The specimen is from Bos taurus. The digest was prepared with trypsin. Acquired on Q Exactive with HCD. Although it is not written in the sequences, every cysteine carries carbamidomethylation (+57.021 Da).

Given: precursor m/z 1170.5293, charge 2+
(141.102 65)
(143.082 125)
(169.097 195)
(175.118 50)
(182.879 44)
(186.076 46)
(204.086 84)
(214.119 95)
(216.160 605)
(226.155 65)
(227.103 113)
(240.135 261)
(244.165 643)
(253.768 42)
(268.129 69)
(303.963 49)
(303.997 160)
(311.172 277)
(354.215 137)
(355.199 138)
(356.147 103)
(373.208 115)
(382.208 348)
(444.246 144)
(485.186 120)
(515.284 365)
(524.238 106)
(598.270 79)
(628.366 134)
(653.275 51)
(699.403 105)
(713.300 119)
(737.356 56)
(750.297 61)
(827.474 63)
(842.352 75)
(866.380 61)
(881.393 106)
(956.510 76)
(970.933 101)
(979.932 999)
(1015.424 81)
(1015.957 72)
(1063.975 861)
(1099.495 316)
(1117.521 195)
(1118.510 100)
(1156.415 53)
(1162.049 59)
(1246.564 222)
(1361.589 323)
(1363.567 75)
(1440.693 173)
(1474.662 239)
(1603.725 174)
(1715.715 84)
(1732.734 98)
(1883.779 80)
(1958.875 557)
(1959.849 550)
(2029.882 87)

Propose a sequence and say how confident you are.
AAAPAPEEELDECEQ[+0.9840]ALAAEPK
Probability: 90%

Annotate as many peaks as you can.
141.102 is AP-CO internal | 143.082 is b2 | 169.097 is AP internal | 214.119 is b3 | 226.155 is y2-H2O | 227.103 is PE internal | 240.135 is AAP internal | 244.165 is y2 | 311.172 is b4 | 354.215 is a5 | 355.199 is y3-H2O | 356.147 is PEE internal | 373.208 is y3 | 382.208 is b5 | 444.246 is y4 | 485.186 is PEEE internal | 515.284 is y5 | 524.238 is PAPEE internal | 598.270 is PEEEL internal | 628.366 is y6 | 653.275 is PAPEEE internal | 699.403 is y7 | 713.300 is PEEELD internal | 970.933 is y17-H2O++ | 979.932 is y17++ | 1063.975 is y19++ | 1099.495 is y20++ | 1117.521 is y10 | 1246.564 is y11 | 1361.589 is y12 | 1474.662 is y13 | 1603.725 is y14 | 2029.882 is y18

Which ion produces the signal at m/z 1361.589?
Peak m/z 1361.589 -> y12: the last 12 residues (DECEQALAAEPK), charge 1+.

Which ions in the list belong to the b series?
b2, b3, b4 and b5.